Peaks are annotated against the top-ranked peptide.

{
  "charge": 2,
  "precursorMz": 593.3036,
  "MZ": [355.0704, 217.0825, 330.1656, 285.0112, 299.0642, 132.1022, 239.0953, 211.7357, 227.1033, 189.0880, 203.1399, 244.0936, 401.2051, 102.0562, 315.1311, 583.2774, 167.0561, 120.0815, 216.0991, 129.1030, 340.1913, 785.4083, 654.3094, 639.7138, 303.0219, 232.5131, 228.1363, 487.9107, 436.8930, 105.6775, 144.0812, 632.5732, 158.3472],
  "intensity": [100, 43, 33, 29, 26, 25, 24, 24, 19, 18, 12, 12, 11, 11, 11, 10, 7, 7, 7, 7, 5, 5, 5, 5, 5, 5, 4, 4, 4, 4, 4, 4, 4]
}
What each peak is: 132.1022 y1, 203.1399 y2, 785.4083 y7, 217.0825 b2, 330.1656 b3, 401.2051 b4, 189.0880 a2, 315.1311 int. NEA, 583.2774 int. PEINE, 654.3094 int. PEINEA, 102.0562 imm(E)
Possible peptides:
1) SELAPEINEAL (99%)
Bonds covered: 5 of 10; From protein: Small ribosomal subunit protein uS4 (rpsD, P21466); Protein positions: 183-193; Species: Bacillus subtilis; Observed mass: 1184.593 Da

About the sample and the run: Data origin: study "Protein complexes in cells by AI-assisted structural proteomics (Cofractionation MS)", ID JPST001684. The sample was sourced from Bacillus subtilis subsp. subtilis str. 168. Recorded for this sample: strain: 168. Protease for the digest: trypsin. These spectra were measured on Q Exactive.